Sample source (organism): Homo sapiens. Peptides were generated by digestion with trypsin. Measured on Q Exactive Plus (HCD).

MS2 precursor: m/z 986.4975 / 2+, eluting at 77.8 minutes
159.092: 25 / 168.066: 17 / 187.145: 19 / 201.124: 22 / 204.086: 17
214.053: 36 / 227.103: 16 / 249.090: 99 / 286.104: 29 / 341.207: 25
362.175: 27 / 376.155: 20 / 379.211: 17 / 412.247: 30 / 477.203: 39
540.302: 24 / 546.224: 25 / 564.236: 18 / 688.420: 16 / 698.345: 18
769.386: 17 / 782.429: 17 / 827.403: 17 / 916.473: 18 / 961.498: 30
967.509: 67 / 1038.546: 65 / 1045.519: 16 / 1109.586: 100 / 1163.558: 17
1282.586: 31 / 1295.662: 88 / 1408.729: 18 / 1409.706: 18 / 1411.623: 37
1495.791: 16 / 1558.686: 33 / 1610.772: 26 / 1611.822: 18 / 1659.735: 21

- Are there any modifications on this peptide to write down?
  Yes, it is modified: oxidation on M2 and a heavy SILAC label on K17.

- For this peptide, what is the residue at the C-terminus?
  Lysine (K)

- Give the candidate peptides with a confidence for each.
  TM[Oxidation]LDSLWAAGQELQAWK[Label:13C(6)15N(2)] (confidence 0.99)

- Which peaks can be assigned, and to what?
  159.092 immonium W
201.124 internal SL
249.090 b2
341.207 y2
362.175 b3
376.155 internal M[Oxidation]LD
412.247 y3
477.203 b4
540.302 y4
546.224 b5-H2O
564.236 b5
782.429 y6
967.509 y8
1038.546 y9
1109.586 y10
1295.662 y11
1495.791 y13